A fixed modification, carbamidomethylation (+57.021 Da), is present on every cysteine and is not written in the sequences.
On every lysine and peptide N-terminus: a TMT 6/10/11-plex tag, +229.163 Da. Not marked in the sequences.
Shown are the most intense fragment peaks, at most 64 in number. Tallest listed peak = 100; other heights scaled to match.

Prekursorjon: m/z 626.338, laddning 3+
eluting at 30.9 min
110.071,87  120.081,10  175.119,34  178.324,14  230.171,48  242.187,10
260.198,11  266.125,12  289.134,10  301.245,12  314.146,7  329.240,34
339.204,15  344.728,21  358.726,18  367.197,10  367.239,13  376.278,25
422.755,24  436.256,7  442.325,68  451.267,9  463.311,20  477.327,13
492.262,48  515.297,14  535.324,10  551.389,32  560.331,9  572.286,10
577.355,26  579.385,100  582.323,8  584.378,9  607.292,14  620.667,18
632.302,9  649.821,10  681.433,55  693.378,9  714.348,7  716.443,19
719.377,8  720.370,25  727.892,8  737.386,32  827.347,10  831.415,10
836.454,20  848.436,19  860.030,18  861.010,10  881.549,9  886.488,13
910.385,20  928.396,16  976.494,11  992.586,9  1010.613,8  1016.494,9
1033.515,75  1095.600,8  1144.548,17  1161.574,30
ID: VLHHQGQQLDSVMR
Assignment confidence: 0.99
Runners-up: nothing close
PTMs: only the fixed ones
Formula: C77[13C]4H134N25[15N]O23S
Intensity explained: 64%
Bond coverage: 11 of 13
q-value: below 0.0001
Precursor neutral mass: 1875.992 Da
Order taken from the database: S11-M13
Ions assigned:
579.385: b3
110.071: Imm-H
1033.515: y9
442.325: b2
492.262: y4
230.171: cleaved tag
329.240: b1
175.119: y1
551.389: a3
1161.574: y10
720.370: y6
422.755: b5++
716.443: b4
848.436: y7
358.726: b4++
620.667: precursor-NH3+++
1144.548: y10-NH3
607.292: y5
515.297: b7++
266.125: internal HQ
301.245: a1
976.494: y8
649.821: y11++
289.134: y2-NH3
572.286: y10-H2O++
831.415: y7-NH3
451.267: b6++
1016.494: y9-NH3
693.378: b10++
727.892: b11-H2O++
314.146: internal QGQ

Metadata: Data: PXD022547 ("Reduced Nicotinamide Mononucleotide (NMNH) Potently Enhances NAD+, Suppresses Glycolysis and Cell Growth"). Source species: Homo sapiens. Experimental condition: material: cultured cells. Digestion: trypsin. The peptide ions were fragmented by HCD; the mass spectrometer was Orbitrap Fusion Lumos.